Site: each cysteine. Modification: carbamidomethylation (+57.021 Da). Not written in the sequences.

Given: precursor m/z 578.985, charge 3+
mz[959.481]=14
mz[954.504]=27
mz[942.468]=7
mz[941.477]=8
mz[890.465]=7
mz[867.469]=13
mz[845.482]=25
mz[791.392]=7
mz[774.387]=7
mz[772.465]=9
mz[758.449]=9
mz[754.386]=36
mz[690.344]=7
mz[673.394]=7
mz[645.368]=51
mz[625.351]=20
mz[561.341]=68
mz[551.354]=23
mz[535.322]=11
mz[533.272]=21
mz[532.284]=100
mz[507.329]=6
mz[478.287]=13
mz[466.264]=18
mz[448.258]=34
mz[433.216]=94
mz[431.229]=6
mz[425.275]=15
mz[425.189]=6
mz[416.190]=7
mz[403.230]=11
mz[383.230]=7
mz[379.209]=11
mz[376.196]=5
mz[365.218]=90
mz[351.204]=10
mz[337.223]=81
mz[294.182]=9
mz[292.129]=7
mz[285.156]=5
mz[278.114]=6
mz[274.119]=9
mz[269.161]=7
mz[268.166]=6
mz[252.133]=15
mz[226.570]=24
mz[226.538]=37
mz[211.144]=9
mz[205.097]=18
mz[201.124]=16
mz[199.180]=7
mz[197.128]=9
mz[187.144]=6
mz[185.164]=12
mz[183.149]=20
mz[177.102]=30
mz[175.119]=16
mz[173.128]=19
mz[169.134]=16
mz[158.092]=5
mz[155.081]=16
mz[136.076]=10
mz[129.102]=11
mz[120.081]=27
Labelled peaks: 175.12 (y1) | 376.20 (y3) | 433.22 (y4) | 532.28 (y5) | 645.37 (y6) | 758.45 (y7) | 845.48 (y8) | 690.34 (b6) | 791.39 (b7) | 890.47 (b8) | 158.09 (y1-NH3) | 416.19 (y4-NH3) | 959.48 (b9-H2O) | 285.16 (int. GIN) | 136.08 (imm Y)
Peptide call: LGINYETVSLLVGNSR [confident]
Mods: none | Calculated monoisotopic mass: 1733.9312 Da | Share of listed intensity explained: 29% | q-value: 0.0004 | Protein's organism: Fervidobacterium pennivorans | Neutral mass: 1733.933 Da | Order not shown by the fragments: L1-E6, N14-S15

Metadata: Sampled organism(s): Fervidobacterium pennivorans DSM 9078. Sample details: strain: DSM 9078; genome: CP003260. Digestion of the proteins employed trypsin. Acquisition was done on Orbitrap Exploris 480.